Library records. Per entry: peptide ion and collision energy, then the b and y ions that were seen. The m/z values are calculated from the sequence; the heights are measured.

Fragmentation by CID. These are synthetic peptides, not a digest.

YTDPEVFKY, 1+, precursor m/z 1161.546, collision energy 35
* 380.145,1 "b3"
* 457.245,5 "y3"
* 477.198,1 "b4"
* 556.313,5 "y4"
* 606.241,3 "b5"
* 685.356,1 "y5"
* 705.309,27 "b6"
* 782.408,100 "y6"
* 852.377,37 "b7"
* 897.435,3 "y7"
* 980.472,7 "b8"
* 998.483,3 "y8"

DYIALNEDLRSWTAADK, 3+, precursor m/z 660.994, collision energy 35
* 253.134,2 "y5 2+"
* 262.140,6 "y2"
* 279.098,8 "b2"
* 333.177,3 "y3"
* 346.174,6 "y6 2+"
* 389.690,10 "y7 2+"
* 392.182,23 "b3"
* 404.214,6 "y4"
* 463.219,10 "b4"
* 467.741,6 "y8 2+"
* 505.262,12 "y5"
* 524.283,5 "y9 2+"
* 576.303,15 "b5"
* 581.796,7 "y10 2+"
* 602.304,18 "b10 2+"
* 645.820,8 "b11 2+"
* 646.318,70 "y11 2+"
* 690.346,10 "b6"
* 691.341,5 "y6"
* 703.339,27 "y12 2+"
* 738.859,7 "b12 2+"
* 759.881,12 "y13 2+"
* 778.373,5 "y7"
* 789.383,10 "b13 2+"
* 795.400,97 "y14 2+"
* 819.388,9 "b7"
* 851.942,100 "y15 2+"
* 860.420,24 "b15 2+"
* 917.934,9 "b16 2+"
* 934.415,13 "b8"
* 934.474,13 "y8"
* 1047.499,3 "b9"
* 1047.558,3 "y9"
* 1203.600,1 "b10"
* 1290.632,1 "b11"

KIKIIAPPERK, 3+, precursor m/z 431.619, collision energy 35
* 147.113,1 "y1"
* 152.111,1 "y2 2+"
* 242.186,2 "b2"
* 265.158,3 "y4 2+"
* 298.728,2 "b5 2+"
* 303.214,6 "y2"
* 313.685,100 "y5 2+"
* 334.247,8 "b6 2+"
* 349.203,13 "y6 2+"
* 370.281,2 "b3"
* 382.773,12 "b7 2+"
* 405.745,1 "y7 2+"
* 432.257,1 "y3"
* 462.287,3 "y8 2+"
* 483.365,2 "b4"
* 495.821,4 "b9 2+"
* 526.335,19 "y9 2+"
* 529.309,58 "y4"
* 573.872,4 "b10 2+"
* 582.877,23 "y10 2+"
* 596.449,4 "b5"
* 626.362,46 "y5"
* 667.487,31 "b6"
* 697.399,6 "y6"
* 764.539,1 "b7"
* 810.483,1 "y7"
* 923.567,1 "y8"
* 990.635,1 "b9"

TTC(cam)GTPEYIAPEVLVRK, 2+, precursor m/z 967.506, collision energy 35
* 303.214,4 "y2"
* 402.282,5 "y3"
* 420.155,1 "b4"
* 456.287,4 "y8 2+"
* 515.366,11 "y4"
* 521.202,4 "b5"
* 594.361,3 "y10 2+"
* 614.435,7 "y5"
* 618.255,3 "b6"
* 707.409,28 "y12 2+"
* 743.477,4 "y6"
* 747.298,9 "b7"
* 757.932,11 "y13 2+"
* 786.443,9 "y14 2+"
* 840.530,62 "y7"
* 866.459,36 "y15 2+"
* 894.453,11 "b16 2+"
* 910.361,16 "b8"
* 911.567,77 "y8"
* 916.982,20 "y16 2+"
* 1023.445,8 "b9"
* 1024.651,17 "y9"
* 1094.482,9 "b10"
* 1187.715,26 "y10"
* 1191.535,10 "b11"
* 1316.757,4 "y11"
* 1320.578,2 "b12"
* 1413.810,100 "y12"
* 1419.646,5 "b13"
* 1514.858,2 "y13"
* 1532.730,1 "b14"
* 1571.879,9 "y14"
* 1631.799,3 "b15"
* 1787.900,3 "b16"

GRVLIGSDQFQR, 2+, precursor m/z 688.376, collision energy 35
* 214.130,3 "b2"
* 303.178,1 "y2"
* 313.198,2 "b3"
* 342.214,1 "b7 2+"
* 426.282,5 "b4"
* 450.246,3 "y3"
* 463.756,1 "b9 2+"
* 475.738,1 "y8 2+"
* 532.280,1 "y9 2+"
* 537.291,1 "b10 2+"
* 539.366,12 "b5"
* 578.305,89 "y4"
* 596.388,3 "b6"
* 601.320,1 "b11 2+"
* 659.865,1 "y11 2+"
* 683.420,1 "b7"
* 693.331,1 "y5"
* 780.363,6 "y6"
* 798.447,100 "b8"
* 837.385,31 "y7"
* 926.505,8 "b9"
* 950.469,16 "y8"
* 1063.553,9 "y9"
* 1073.574,6 "b10"
* 1162.621,11 "y10"
* 1201.632,12 "b11"

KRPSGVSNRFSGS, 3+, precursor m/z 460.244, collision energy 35
* 163.071,5 "y2"
* 235.148,1 "b4 2+"
* 250.103,5 "y3"
* 263.658,1 "b5 2+"
* 285.203,2 "b2"
* 313.193,21 "b6 2+"
* 334.162,3 "y6 2+"
* 356.709,8 "b7 2+"
* 377.678,24 "y7 2+"
* 382.256,13 "b3"
* 397.172,9 "y4"
* 413.730,13 "b8 2+"
* 427.212,6 "y8 2+"
* 469.288,3 "b4"
* 491.781,11 "b9 2+"
* 499.239,2 "y10 2+"
* 526.310,3 "b5"
* 547.765,6 "y11 2+"
* 553.273,6 "y5"
* 565.315,19 "b10 2+"
* 608.831,27 "b11 2+"
* 625.378,25 "b6"
* 625.815,25 "y12 2+"
* 637.342,100 "b12 2+"
* 667.316,13 "y6"
* 712.410,1 "b7"
* 754.348,37 "y7"
* 853.416,1 "y8"
* 910.438,1 "y9"

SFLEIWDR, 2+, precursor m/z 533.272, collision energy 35
* 175.119,3 "y1"
* 235.108,41 "b2"
* 290.146,12 "y2"
* 295.158,1 "y4 2+"
* 348.192,24 "b3"
* 359.680,1 "y5 2+"
* 416.222,25 "y6 2+"
* 476.225,71 "y3"
* 477.234,46 "b4"
* 489.756,3 "y7 2+"
* 589.309,52 "y4"
* 590.318,45 "b5"
* 718.352,68 "y5"
* 776.398,8 "b6"
* 831.436,100 "y6"
* 891.425,6 "b7"
* 978.504,1 "y7"

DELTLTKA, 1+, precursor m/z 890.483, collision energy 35
* 245.077,1 "b2"
* 319.198,26 "y3"
* 358.161,31 "b3"
* 432.282,25 "y4"
* 459.209,55 "b4"
* 533.329,34 "y5"
* 572.293,31 "b5"
* 646.413,60 "y6"
* 673.340,100 "b6"
* 775.456,77 "y7"
* 801.435,32 "b7"

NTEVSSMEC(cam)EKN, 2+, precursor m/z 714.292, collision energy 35
* 216.098,12 "b2"
* 261.156,8 "y2"
* 345.140,16 "b3"
* 390.198,5 "y3"
* 444.209,32 "b4"
* 449.176,1 "y7 2+"
* 531.241,12 "b5"
* 542.226,1 "y9 2+"
* 550.229,21 "y4"
* 606.747,9 "y10 2+"
* 618.273,5 "b6"
* 648.266,21 "b11 2+"
* 657.271,10 "y11 2+"
* 679.272,32 "y5"
* 749.313,10 "b7"
* 810.312,17 "y6"
* 878.356,19 "b8"
* 897.344,34 "y7"
* 984.376,100 "y8"
* 1038.387,7 "b9"
* 1083.445,44 "y9"
* 1167.429,38 "b10"
* 1212.487,19 "y10"
* 1295.524,23 "b11"
* 1313.535,1 "y11"

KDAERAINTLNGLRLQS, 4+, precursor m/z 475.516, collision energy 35
* 158.087,1 "b3 2+"
* 224.454,1 "b6 3+"
* 234.108,1 "y2"
* 244.129,1 "b2"
* 252.150,1 "y4 2+"
* 262.149,1 "b7 3+"
* 300.163,2 "b8 3+"
* 308.692,1 "y5 2+"
* 315.166,1 "b3"
* 333.845,9 "b9 3+"
* 336.177,1 "b6 2+"
* 337.203,3 "y6 2+"
* 347.193,2 "y3"
* 371.540,32 "b10 3+"
* 409.554,5 "b11 3+"
* 428.562,6 "b12 3+"
* 444.209,1 "b4"
* 449.741,10 "b8 2+"
* 500.265,63 "b9 2+"
* 503.294,8 "y4"
* 518.290,8 "b14 3+"
* 552.644,2 "y15 3+"
* 556.807,80 "b10 2+"
* 590.987,5 "y16 3+"
* 598.671,100 "b16 3+"
* 613.828,4 "b11 2+"
* 614.854,9 "y11 2+"
* 616.378,4 "y5"
* 642.339,13 "b12 2+"
* 671.347,1 "b6"
* 673.399,9 "y6"
* 728.423,1 "y13 2+"
* 784.431,1 "b7"
* 787.442,34 "y7"
* 828.463,1 "y15 2+"
* 833.473,1 "b15 2+"
* 897.503,1 "b16 2+"
* 898.474,1 "b8"
* 900.526,1 "y8"
* 999.522,1 "b9"
* 1001.574,1 "y9"
* 1226.649,1 "b11"

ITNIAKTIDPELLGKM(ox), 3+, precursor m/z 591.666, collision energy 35
* 166.053,1 "y1"
* 215.139,8 "b2"
* 232.631,1 "y4 2+"
* 289.173,2 "y5 2+"
* 294.148,2 "y2"
* 321.203,1 "b6 2+"
* 329.182,8 "b3"
* 351.170,39 "y3"
* 402.220,85 "y7 2+"
* 428.269,2 "b8 2+"
* 442.266,16 "b4"
* 459.734,16 "y8 2+"
* 464.254,35 "y4"
* 485.782,28 "b9 2+"
* 513.303,7 "b5"
* 534.308,4 "b10 2+"
* 566.800,4 "y10 2+"
* 577.338,26 "y5"
* 598.830,18 "b11 2+"
* 630.847,10 "y11 2+"
* 641.398,9 "b6"
* 655.372,35 "b12 2+"
* 666.366,100 "y12 2+"
* 706.380,6 "y6"
* 711.914,28 "b13 2+"
* 722.908,23 "y13 2+"
* 740.424,6 "b14 2+"
* 742.446,5 "b7"
* 779.929,90 "y14 2+"
* 803.433,33 "y7"
* 804.472,31 "b15 2+"
* 830.453,17 "y15 2+"
* 855.530,12 "b8"
* 918.460,10 "y8"
* 970.557,44 "b9"
* 1031.544,1 "y9"
* 1067.609,1 "b10"
* 1132.592,1 "y10"
* 1196.652,5 "b11"
* 1260.687,1 "y11"
* 1309.736,2 "b12"
* 1331.724,1 "y12"
* 1422.820,1 "b13"
* 1444.808,1 "y13"
* 1479.842,1 "b14"